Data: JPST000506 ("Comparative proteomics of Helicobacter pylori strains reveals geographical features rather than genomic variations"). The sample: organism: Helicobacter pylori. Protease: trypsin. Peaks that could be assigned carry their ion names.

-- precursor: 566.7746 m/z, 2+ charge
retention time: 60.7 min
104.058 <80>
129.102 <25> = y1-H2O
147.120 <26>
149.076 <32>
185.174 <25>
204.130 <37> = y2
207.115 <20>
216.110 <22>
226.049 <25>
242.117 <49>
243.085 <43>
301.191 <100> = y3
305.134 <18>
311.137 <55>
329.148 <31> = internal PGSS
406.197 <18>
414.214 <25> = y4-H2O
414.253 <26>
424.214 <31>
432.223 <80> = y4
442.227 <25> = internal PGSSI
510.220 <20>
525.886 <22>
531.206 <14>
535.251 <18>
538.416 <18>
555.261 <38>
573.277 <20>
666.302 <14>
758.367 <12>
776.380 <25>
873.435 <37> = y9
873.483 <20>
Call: MQPGSSIMPGK (90%)
Mods: none; Theoretical neutral mass: 1131.5417 Da; Error: -6.2 ppm; Explained intensity: 34%; Bond coverage: 4 of 10; Organism: Helicobacter pylori; Neutral mass: 1131.535 Da